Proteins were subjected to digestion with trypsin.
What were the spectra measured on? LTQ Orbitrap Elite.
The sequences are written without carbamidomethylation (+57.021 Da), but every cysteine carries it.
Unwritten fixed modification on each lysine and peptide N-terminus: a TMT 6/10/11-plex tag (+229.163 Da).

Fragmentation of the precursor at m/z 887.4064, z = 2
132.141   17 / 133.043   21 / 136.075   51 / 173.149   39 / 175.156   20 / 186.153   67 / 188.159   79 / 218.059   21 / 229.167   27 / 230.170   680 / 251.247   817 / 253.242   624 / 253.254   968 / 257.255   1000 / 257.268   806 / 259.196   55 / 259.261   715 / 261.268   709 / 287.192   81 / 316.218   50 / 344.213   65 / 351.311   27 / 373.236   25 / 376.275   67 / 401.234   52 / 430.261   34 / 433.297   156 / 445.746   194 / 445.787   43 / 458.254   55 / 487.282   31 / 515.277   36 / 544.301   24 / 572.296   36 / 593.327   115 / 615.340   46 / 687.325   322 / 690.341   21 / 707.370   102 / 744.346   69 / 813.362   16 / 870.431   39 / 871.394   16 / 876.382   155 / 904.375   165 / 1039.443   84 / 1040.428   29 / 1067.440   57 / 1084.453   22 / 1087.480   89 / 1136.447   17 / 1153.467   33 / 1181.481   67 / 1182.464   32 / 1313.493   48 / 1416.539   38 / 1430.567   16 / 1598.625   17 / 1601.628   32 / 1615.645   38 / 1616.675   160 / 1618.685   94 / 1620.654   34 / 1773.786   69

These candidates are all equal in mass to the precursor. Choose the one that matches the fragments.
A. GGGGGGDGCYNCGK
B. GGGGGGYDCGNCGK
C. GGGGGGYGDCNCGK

GGGGGGDGCYNCGK, choice A. Matched ions (b and y): 17 for A, 13 for B and 13 for C.

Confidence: very high
Fragment matches:
imm C(cam)	133.043
imm Y	136.075
whole tag	230.170
a1	259.196
b1	287.192
a2	316.218
b2	344.213
a3	373.236
y1	376.275
b3	401.234
a4	430.261
y2	433.297
b4	458.254
a5	487.282
b5	515.277
a6	544.301
b6	572.296
y3	593.327
b7	687.325
y4-NH3	690.341
y4	707.370
b8	744.346
y5	870.431
a9	876.382
b9	904.375
a10	1039.443
b10	1067.440
y7	1087.480
b11	1181.481